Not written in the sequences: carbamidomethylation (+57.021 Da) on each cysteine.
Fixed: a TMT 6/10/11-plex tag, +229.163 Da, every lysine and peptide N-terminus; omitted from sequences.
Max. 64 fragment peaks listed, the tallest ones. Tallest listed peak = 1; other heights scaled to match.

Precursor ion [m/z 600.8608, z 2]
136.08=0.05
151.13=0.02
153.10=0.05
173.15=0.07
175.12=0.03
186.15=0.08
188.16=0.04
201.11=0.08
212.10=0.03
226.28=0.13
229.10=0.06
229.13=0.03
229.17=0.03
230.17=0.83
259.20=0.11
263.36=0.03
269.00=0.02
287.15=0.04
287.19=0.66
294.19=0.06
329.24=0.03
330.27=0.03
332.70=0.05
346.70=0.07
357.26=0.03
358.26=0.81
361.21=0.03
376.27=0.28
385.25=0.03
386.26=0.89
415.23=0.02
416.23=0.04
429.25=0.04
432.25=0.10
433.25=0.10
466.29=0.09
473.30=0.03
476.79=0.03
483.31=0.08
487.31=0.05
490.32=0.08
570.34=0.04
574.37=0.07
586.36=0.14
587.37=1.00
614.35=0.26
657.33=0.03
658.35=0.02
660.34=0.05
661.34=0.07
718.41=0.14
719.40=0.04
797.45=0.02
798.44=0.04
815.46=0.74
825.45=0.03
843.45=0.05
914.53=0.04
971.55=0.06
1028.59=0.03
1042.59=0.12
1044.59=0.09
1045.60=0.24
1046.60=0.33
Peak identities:
201.11 → internal PM-CO
212.10 → internal PN
229.10 → internal PM
230.17 → tag ion
259.20 → a1
287.19 → b1
358.26 → a2
376.27 → y1
386.26 → b2
483.31 → b3
490.32 → y2
570.34 → y3-NH3
587.37 → y3
614.35 → b4
718.41 → y4
797.45 → a6
815.46 → y5
825.45 → b6
914.53 → y6
Candidate: GVPMPNK
P(correct): 0.99
Mods: only the fixed ones | Monoisotopic mass: 1199.7102 Da | Explained intensity: 69% | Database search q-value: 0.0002 | Taxon: Bos taurus | Observed mass: 1199.707 Da

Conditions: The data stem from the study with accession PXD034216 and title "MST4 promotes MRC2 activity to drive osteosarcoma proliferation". Sample species: Homo sapiens. Protease used: trypsin. Precursors were fragmented using HCD; instrument: Orbitrap Fusion.